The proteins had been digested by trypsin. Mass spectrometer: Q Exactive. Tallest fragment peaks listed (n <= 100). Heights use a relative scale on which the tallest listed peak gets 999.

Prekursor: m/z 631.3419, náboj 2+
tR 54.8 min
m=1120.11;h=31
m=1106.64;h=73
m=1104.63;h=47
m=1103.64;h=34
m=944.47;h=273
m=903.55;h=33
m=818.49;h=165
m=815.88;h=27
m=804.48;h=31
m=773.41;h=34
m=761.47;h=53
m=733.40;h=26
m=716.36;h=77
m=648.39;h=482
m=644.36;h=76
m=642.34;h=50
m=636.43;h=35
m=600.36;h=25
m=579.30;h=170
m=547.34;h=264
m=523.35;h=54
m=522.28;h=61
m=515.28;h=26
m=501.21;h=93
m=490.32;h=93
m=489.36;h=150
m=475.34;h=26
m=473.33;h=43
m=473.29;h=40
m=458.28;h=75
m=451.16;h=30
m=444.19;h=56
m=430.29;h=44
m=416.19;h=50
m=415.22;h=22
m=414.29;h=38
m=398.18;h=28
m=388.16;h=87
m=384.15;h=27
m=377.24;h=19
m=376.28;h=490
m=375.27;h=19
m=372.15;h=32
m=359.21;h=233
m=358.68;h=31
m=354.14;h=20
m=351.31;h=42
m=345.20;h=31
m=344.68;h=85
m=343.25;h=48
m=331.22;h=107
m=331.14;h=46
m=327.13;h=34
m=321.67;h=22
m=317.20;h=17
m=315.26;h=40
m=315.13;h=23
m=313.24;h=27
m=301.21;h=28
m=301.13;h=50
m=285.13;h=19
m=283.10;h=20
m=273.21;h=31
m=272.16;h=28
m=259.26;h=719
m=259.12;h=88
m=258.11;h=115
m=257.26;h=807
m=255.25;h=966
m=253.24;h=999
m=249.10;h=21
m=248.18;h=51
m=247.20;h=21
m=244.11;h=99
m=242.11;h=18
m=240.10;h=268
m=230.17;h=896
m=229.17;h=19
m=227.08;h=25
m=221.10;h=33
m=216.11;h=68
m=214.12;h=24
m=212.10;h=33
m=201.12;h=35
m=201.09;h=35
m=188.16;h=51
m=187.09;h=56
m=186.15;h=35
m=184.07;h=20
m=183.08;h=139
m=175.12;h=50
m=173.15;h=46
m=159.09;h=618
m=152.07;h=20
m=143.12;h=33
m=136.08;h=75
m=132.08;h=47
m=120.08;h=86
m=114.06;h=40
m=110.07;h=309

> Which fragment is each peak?
230.17 is whole tag; 159.09 is immonium W; 376.28 is y1; 648.39 is y4; 240.10 is b3-H2O; 547.34 is y3; 818.49 is y6; 183.08 is b2-H2O; 258.11 is b3; 490.32 is y2; 501.21 is b5; 388.16 is int. SGWG; 444.19 is b4; 761.47 is y5; 416.19 is a4; 301.13 is int. GWG; 331.14 is int. SGW; 473.29 is y2-NH3; 114.06 is b1; 201.09 is b2; 272.16 is int. GIT

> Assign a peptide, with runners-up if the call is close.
{"[Acetyl]-ASGWGITGNK[TMT6plex]": 0.99}

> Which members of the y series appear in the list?
y1, y2, y3, y4, y5 and y6.

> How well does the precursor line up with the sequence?
Calculated m/z: 631.3405; error: +2.1 ppm.